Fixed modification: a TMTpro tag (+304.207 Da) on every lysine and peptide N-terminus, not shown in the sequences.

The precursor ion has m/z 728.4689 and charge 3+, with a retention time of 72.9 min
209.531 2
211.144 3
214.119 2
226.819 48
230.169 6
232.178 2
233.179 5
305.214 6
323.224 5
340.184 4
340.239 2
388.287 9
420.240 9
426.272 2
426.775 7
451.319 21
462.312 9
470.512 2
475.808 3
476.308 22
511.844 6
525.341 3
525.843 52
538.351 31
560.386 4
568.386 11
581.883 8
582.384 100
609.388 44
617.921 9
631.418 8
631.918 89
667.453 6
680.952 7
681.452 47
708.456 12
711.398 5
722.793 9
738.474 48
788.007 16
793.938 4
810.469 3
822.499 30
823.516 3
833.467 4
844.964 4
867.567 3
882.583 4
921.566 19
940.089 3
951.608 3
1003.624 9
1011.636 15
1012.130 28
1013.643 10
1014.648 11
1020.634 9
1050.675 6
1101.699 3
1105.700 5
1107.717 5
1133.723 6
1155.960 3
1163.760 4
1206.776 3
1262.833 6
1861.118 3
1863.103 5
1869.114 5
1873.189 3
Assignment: DKVVLVVNVASK, secure
Mass error: -1.0 ppm | Bond coverage: 11 of 11 | Organism: Bdellovibrio bacteriovorus | Neutral mass: 2182.385 Da
Labelled peaks:
  451.319 y1
  538.351 y2
  609.388 y3
  708.456 y4
  822.499 y5
  921.566 y6
  1020.634 y7
  1133.723 y8
  882.583 y11++
  420.240 b1
  426.775 b2++
  951.608 b3
  476.308 b3++
  1050.675 b4
  525.843 b4++
  1163.760 b5
  582.384 b5++
  1262.833 b6
  631.918 b6++
  681.452 b7++
  738.474 b8++
  788.007 b9++
  722.793 p-NH3+++
  214.119 internal VN
  426.272 internal LVVN
  305.214 intact tag

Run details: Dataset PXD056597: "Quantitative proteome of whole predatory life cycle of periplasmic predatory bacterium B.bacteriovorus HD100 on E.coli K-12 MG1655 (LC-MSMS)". The sample derives from Bdellovibrio bacteriovorus HD100. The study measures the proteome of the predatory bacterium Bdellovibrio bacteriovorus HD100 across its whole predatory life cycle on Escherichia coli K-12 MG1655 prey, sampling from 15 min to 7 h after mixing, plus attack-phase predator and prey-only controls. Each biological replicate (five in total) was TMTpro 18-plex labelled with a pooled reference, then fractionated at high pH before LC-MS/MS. Sample conditions: strain: HD100 and K-12 MG1655; material: cell pellet; genotype: wild type; medium: Ca/HEPES buffer. Protease for the digest: trypsin. The instrument in this experiment was Orbitrap Fusion Lumos.